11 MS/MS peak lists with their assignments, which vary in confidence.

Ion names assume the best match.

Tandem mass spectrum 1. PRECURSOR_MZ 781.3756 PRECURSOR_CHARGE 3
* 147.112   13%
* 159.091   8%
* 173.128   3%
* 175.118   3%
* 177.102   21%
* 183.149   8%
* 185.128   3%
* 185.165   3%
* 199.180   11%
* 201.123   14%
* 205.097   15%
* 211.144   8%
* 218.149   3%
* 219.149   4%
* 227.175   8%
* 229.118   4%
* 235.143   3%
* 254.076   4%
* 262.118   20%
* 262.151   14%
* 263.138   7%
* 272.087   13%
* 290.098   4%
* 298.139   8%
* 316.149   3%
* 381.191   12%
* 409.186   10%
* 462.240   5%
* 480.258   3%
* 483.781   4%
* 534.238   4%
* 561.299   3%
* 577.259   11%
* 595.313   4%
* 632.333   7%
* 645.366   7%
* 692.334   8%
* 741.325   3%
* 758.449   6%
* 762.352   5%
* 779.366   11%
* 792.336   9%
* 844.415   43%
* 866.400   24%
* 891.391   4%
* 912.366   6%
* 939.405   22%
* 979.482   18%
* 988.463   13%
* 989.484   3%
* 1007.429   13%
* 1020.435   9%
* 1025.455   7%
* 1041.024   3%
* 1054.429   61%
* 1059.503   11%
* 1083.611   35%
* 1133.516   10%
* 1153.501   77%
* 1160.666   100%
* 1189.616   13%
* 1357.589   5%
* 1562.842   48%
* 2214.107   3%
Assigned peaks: y2 = 263.138, b10²⁺ = 577.259, y11²⁺ = 595.313, y6 = 692.334, y7 = 779.366, y8 = 866.400, b8 = 912.366, y9 = 979.482, b9 = 1025.455, y19-NH3²⁺ = 1041.024, b10 = 1153.501, y11 = 1189.616
Best candidate: EDQSSHEVLQPLLSSSEGRPF (confidence 0.90)

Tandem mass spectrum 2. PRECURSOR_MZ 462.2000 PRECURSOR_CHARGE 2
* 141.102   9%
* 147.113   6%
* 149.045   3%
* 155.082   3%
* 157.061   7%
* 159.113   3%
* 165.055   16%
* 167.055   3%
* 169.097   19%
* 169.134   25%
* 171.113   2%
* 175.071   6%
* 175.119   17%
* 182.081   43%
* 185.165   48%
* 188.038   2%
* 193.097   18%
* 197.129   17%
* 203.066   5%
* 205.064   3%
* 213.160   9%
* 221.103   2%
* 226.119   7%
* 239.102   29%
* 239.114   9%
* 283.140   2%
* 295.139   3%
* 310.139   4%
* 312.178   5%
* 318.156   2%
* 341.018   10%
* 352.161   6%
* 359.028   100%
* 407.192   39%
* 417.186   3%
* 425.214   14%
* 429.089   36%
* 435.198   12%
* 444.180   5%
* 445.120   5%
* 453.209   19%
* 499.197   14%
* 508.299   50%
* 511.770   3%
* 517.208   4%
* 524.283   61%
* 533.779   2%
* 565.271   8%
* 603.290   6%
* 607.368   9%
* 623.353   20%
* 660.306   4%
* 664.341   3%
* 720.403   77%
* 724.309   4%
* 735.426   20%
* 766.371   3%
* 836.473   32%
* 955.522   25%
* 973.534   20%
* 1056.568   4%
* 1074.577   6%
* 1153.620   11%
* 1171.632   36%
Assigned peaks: y1 = 182.081, b2 = 205.064, y2 = 239.102, b4-CH4SO = 295.139, y3 = 310.139, b5-CH4SO = 352.161, y4 = 407.192, b6-CH4SO = 453.209, b6-H2O = 499.197, b6 = 517.208, b9-H2O = 724.309
Best candidate: GM[Oxidation]GPGTPAGY (confidence 0.90)

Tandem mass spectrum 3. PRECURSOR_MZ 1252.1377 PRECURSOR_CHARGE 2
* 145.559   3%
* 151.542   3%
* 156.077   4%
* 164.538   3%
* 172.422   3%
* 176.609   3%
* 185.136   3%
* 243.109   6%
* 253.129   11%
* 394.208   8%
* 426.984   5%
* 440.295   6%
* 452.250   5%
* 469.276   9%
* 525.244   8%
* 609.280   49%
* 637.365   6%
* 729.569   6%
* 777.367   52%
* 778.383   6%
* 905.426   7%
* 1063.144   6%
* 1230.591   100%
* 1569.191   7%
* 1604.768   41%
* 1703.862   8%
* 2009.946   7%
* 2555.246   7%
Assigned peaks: y1 = 156.077, internal GGQ = 243.109, y2 = 253.129, internal PAPQ = 394.208, b5-NH3 = 452.250, b5 = 469.276, internal PAPQM = 525.244, y5 = 609.280, y7 = 777.367, y9 = 905.426, y12 = 1230.591, y16 = 1604.768
Best candidate: ILGGQLMSVSSSLPVEGAPAPQMPH (confidence 0.90)

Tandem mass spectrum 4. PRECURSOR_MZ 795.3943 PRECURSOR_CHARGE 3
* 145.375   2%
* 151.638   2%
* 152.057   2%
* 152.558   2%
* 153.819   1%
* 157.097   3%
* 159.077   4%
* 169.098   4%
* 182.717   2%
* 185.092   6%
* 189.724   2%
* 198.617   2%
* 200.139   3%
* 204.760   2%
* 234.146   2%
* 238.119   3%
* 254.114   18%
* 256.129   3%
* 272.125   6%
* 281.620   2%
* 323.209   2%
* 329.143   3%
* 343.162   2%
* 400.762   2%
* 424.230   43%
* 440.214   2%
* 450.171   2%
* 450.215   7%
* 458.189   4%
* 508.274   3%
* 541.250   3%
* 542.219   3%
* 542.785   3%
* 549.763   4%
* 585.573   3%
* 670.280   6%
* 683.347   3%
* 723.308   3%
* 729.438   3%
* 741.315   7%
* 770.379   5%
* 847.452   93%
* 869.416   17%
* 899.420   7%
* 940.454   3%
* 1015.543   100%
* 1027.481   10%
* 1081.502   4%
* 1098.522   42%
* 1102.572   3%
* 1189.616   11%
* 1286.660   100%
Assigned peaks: internal PS-CO = 157.097, b2 = 159.077, internal AP = 169.098, internal PS = 185.092, internal AK = 200.139, y2 = 234.146, internal APS-H2O = 238.119, internal PSS-H2O = 254.114, internal APS = 256.129, internal PSS = 272.125, internal APSS = 343.162, y9²⁺ = 424.230, internal PSSPA = 440.214, b9²⁺ = 450.215, y11²⁺ = 508.274, b11-NH3²⁺ = 541.250, internal PNNSE = 542.219, y12-H2O²⁺ = 542.785, b11²⁺ = 549.763, internal PNNSEQ = 670.280, b7 = 683.347, b8 = 770.379, y9 = 847.452, b9 = 899.420, y11 = 1015.543, b10 = 1027.481, b11-NH3 = 1081.502, b11 = 1098.522, y12 = 1102.572, y13 = 1189.616, y14 = 1286.660
Best candidate: SAAKPNNSEQAPSSPAPGTSLSASK (confidence 0.99)

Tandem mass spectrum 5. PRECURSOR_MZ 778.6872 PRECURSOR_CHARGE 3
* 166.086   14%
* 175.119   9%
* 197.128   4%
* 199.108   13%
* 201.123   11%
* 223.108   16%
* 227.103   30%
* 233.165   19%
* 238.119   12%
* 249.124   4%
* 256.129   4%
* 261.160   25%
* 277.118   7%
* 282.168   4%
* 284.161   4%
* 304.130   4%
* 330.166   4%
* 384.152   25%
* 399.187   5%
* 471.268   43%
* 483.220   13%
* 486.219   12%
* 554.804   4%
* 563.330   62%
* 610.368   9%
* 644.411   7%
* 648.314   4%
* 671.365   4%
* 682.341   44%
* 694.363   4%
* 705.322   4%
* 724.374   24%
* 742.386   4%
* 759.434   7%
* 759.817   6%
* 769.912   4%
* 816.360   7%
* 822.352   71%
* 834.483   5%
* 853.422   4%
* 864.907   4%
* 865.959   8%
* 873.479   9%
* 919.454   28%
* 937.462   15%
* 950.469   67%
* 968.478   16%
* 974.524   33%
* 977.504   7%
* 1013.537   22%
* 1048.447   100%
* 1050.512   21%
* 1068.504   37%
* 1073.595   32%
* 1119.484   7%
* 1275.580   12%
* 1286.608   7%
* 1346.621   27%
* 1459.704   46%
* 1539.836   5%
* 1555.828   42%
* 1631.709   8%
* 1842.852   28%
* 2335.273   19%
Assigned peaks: y1 = 175.119, internal PV = 197.128, internal PE-CO = 199.108, internal PE = 227.103, internal PAS-H2O = 238.119, internal PAS = 256.129, b3 = 284.161, b4 = 399.187, y5 = 471.268, b5 = 486.219, b7 = 682.341, y8-H3PO4 = 724.374, y8 = 822.352, y9-H3PO4 = 853.422, b10-H2O = 919.454, b10 = 937.462, y10-H3PO4 = 950.469, y10 = 1048.447, b11 = 1068.504, y11 = 1119.484, b13 = 1286.608
Best candidate: SPVDSPVPASMFAPEPSS[Phospho]PGAAR (confidence 0.85); SPVDSPVPASMFAPEPS[Phospho]SPGAAR (confidence 0.15)
The peaks do not settle the modification site.

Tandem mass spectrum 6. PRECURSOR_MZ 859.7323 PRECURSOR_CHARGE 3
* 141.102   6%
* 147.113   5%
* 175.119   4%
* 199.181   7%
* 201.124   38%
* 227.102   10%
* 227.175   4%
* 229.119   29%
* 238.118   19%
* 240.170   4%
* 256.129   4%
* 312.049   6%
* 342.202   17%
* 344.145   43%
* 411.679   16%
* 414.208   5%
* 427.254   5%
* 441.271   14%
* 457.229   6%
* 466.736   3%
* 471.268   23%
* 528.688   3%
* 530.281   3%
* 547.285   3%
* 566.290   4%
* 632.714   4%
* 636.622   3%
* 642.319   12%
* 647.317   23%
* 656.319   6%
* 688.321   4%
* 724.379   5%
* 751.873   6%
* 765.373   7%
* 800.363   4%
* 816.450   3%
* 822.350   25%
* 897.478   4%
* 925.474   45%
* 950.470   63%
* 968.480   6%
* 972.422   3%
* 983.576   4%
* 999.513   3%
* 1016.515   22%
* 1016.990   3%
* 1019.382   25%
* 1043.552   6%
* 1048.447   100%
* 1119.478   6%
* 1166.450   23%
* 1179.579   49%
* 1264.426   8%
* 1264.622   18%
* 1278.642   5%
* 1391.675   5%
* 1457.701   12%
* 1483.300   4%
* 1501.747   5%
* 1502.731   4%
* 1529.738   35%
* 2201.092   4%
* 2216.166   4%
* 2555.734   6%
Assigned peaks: y1 = 175.119, internal PE = 227.102, internal PAS-H2O = 238.118, internal PAS = 256.129, y8²⁺ = 411.679, y5 = 471.268, b11²⁺ = 547.285, b6 = 642.319, b13-H2O²⁺ = 647.317, b13²⁺ = 656.319, y8-H3PO4 = 724.379, b15²⁺ = 765.373, y8 = 822.350, a9 = 897.478, b9 = 925.474, y10-H3PO4 = 950.470, y10 = 1048.447, y11 = 1119.478, a15 = 1501.747, b15 = 1529.738
Best candidate: SRSPVDSPVPASMFAPEPSS[Phospho]PGAAR (confidence 0.75); SRSPVDSPVPASMFAPEPS[Phospho]SPGAAR (confidence 0.15)
The peaks do not settle the modification site.

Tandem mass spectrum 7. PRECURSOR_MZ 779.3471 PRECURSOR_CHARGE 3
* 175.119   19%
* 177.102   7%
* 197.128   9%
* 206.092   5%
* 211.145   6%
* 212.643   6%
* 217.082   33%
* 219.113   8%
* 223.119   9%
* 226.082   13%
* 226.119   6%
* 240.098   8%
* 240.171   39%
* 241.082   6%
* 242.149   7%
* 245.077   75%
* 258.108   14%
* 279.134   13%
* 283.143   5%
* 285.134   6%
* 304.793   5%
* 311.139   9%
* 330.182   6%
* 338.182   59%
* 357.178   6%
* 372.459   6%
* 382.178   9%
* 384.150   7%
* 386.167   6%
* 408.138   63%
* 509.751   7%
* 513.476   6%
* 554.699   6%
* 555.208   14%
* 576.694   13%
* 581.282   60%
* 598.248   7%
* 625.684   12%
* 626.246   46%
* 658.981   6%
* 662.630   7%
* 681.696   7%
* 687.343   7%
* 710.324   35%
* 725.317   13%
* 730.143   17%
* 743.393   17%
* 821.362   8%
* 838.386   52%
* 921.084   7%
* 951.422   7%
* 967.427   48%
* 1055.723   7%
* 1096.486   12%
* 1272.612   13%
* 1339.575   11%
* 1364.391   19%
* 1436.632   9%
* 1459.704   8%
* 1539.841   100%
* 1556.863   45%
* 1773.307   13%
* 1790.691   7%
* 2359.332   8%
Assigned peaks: y1 = 175.119, a2 = 217.082, internal FA = 219.113, internal EQ-H2O = 240.098, internal AVA = 242.149, b2 = 245.077, internal EQ = 258.108, internal YF-CO = 283.143, internal YF = 311.139, y2 = 338.182, internal YFA = 382.178, internal QEQ = 386.167, b3 = 408.138, b4 = 555.208, y4 = 581.282, a5 = 598.248, b5 = 626.246, y5 = 710.324, b6 = 725.317, y6-NH3 = 821.362, y6 = 838.386, y7 = 967.427
Best candidate: DEYFAVAAENEQEQEGWYR with an M+2 precursor (confidence 0.60); DEYFAVAAENEQ[Deamidated]EQEGWYR with an M+1 precursor (confidence 0.20); DEYFAVAAEN[Deamidated]EQEQEGWYR with an M+1 precursor (confidence 0.10)
Either deamidation, or the instrument picked a heavier isotope.

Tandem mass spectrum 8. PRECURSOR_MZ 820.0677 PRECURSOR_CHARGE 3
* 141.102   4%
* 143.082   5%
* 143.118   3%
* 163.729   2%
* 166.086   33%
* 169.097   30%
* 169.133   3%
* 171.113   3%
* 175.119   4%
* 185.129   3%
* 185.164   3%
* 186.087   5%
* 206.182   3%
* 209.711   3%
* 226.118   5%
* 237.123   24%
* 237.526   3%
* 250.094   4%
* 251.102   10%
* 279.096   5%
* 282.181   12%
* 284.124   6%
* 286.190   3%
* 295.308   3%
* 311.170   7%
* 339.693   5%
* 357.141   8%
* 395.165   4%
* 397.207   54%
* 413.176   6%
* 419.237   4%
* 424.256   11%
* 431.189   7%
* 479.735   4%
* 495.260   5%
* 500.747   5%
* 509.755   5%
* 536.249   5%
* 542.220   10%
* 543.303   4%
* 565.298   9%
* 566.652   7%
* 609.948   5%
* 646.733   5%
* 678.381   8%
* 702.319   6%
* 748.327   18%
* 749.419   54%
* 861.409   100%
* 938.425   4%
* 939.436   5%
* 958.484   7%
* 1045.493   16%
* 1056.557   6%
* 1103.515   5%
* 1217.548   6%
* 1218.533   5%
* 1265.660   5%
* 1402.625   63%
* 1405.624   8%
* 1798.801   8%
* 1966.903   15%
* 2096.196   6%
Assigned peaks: internal PA-CO = 141.102, internal AA = 143.082, y1 = 166.086, internal PA = 169.097, internal AL = 185.129, internal GQ = 186.087, internal QP = 226.118, y2 = 237.123, a2 = 251.102, b2 = 279.096, internal PAL = 282.181, internal DPA = 284.124, internal PSGD = 357.141, internal PALD = 397.207, internal PAIAA = 424.256, b8²⁺ = 479.735, b4 = 536.249, internal PSGDGQ = 542.220, internal PALDPA = 565.298, b6 = 748.327, b7 = 861.409, b18-H2O²⁺ = 939.436, b9 = 1045.493, b11 = 1217.548, b13 = 1402.625, b17 = 1798.801, b19 = 1966.903
Best candidate: DYTRPDLPSGDGQPALDPAIAAAF (confidence 0.99)

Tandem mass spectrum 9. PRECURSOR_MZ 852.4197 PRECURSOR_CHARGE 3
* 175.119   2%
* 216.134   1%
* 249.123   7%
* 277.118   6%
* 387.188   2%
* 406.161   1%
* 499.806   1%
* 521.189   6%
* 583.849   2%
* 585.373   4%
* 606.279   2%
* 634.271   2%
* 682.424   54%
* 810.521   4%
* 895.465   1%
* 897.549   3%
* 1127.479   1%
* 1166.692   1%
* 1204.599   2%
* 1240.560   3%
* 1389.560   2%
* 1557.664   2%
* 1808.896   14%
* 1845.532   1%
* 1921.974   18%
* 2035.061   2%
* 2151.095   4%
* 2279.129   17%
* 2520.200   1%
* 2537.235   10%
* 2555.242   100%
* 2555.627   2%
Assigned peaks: -
Best candidate: no peptide assigned

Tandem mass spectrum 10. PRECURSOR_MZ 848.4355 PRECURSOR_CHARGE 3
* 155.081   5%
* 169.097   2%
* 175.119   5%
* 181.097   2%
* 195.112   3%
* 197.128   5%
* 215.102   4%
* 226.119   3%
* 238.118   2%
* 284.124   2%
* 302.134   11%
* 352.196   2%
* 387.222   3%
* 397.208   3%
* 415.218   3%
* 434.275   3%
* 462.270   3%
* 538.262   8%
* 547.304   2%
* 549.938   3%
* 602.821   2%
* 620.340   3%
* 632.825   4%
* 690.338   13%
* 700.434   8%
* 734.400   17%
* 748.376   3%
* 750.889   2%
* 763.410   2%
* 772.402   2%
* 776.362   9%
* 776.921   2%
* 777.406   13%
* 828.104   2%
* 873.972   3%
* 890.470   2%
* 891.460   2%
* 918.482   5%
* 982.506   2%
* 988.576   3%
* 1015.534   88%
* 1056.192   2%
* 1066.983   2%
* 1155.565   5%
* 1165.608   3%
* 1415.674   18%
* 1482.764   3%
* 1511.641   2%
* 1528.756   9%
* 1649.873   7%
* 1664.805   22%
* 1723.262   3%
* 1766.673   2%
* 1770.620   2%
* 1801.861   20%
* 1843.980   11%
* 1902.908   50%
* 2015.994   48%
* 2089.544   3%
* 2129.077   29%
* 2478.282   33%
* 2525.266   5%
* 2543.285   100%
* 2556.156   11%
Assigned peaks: internal PG = 155.081, y1 = 175.119, b2 = 215.102, b3-H2O = 284.124, b3 = 302.134, internal LTH = 352.196, a4 = 387.222, b4-H2O = 397.208, b4 = 415.218, y4 = 547.304, y12²⁺ = 690.338, y6 = 748.376, y14²⁺ = 776.362, y8 = 918.482, y9 = 1015.534, b13 = 1415.674, b14 = 1528.756, y15 = 1664.805, y16 = 1801.861, y17 = 1902.908, y18 = 2015.994, y19 = 2129.077, parent = 2543.285
Best candidate: VDSILLTHIGDDNLPGINSMLQR and a sodium ion in place of a proton (+21.982 Da), position not fixed by the fragments (confidence 0.90)

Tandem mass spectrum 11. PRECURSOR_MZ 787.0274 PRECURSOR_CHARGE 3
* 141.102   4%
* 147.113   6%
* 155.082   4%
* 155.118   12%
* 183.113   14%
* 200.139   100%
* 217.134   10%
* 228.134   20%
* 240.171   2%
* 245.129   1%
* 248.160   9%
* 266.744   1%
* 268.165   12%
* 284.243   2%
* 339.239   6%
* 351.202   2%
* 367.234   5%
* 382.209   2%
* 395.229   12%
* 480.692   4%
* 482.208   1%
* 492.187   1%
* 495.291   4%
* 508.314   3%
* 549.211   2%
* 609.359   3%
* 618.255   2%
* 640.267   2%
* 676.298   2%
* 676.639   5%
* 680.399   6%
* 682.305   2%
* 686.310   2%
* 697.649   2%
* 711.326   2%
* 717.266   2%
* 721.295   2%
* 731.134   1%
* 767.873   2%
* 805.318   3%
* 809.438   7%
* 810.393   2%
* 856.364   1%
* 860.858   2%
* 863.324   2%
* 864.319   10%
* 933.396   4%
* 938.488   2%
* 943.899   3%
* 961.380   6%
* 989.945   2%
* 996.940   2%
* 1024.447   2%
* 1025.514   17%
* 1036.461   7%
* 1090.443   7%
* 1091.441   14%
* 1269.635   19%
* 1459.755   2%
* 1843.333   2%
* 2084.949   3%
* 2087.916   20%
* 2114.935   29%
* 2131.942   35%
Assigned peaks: y1 = 147.113, internal PG = 155.082, a2 = 200.139, internal PF-CO = 217.134, b2 = 228.134, internal PF = 245.129, y2 = 248.160, internal LPG = 268.165, internal PGLV = 367.234, b4 = 382.209, y3 = 395.229, b5 = 495.291, y4 = 508.314, y5 = 609.359, y6 = 680.399, y7 = 809.438, y8 = 938.488, y9 = 1025.514, b10 = 1090.443, y11 = 1269.635, y19-NH3 = 2114.935, y19 = 2131.942
Best candidate: NLPGLVQEGEPFSEEATLFTK, carrying an iron(III) ion in place of three protons (+52.911 Da) at an undetermined site (confidence 0.90)

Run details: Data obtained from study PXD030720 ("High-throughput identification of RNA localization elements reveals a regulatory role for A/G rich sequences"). Sample source (organism): Mus musculus. Desthiobiotinylated in vitro transcribed RNA probes on streptavidin beads incubated with differentiated CAD or N2a cell lysate; eluates TCA-precipitated, microwave-assisted trypsin digestion; nanoAcquity UPLC with Q Exactive, HCD; MaxQuant label-free. Proteins were digested with trypsin. Instrument = Q Exactive HF. The peak lists were processed by MaxQuant, which moves fragments of known charge to their 1+ m/z.